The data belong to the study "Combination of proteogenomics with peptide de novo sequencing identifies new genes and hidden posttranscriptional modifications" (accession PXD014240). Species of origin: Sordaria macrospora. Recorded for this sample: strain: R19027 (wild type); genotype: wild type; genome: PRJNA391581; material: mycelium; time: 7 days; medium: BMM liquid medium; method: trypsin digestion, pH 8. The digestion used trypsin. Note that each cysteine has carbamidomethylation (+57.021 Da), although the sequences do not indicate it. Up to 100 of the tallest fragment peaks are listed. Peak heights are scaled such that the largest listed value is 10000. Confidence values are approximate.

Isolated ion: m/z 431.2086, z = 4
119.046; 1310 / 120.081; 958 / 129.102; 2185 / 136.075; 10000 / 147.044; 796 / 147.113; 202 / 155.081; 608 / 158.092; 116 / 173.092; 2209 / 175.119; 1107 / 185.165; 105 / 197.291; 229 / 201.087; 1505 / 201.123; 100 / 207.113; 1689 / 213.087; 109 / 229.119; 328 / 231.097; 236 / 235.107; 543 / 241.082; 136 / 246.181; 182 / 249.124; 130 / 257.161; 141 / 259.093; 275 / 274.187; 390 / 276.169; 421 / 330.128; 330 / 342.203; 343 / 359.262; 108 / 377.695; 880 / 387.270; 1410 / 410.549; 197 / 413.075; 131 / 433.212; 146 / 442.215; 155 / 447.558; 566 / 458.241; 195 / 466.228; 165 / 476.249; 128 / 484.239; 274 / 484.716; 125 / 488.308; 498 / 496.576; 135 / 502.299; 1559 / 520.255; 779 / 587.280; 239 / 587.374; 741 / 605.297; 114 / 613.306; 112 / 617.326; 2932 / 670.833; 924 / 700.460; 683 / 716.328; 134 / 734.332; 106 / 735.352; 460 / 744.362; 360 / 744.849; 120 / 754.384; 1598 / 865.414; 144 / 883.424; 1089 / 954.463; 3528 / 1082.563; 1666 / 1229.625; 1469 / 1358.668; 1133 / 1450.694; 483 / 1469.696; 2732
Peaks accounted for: 175.119 [y1 +R], 274.187 [y2 +V], 387.270 [y3 +L], 502.299 [y4 +D], 617.326 [y5 +D], 754.384 [y6 +H], 377.695 [y6^2], 883.424 [y7 +E], 442.215 [y7^2], 954.463 [y8 +A], 1082.563 [y9 +K], 1229.625 [y10 +F], 410.549 [y10^3], 1358.668 [y11 +E], 744.362 [y12^2 +E], 496.576 [y12^3], 520.255 [y13^3 +A], 235.107 [b2 +YA], 484.716 [b8^2], 158.092 [y1-NH3], 257.161 [y2-NH3], 865.414 [y7-H2O], 433.212 [y7-H2O^2], 670.833 [y11-H2O^2], 1469.696 [y12-H2O], 735.352 [y12-H2O^2], 207.113 [a2], 173.092 [int. AE-CO], 201.087 [int. AE], 201.123 [int. DL-CO], 229.119 [int. DL], 231.097 [int. EE-CO], 241.082 [int. EE-H2O], 259.093 [int. EE], 276.169 [int. FK], 330.128 [int. AEE], 476.249 [int. EFKA], 120.081 [Imm-F], 136.075 [Imm-Y]
Sequence: YAEEFKAEHDDLVR (confidence 99%)
Mods: none | Chemical formula: C76H112N20O26 | Bond coverage: 13 of 13 | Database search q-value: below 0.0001 | From protein: Transketolase (SMACR_04018, A0A8S8ZPE7) | Taxon: Sordaria macrospora | Measured neutral mass: 1720.805 Da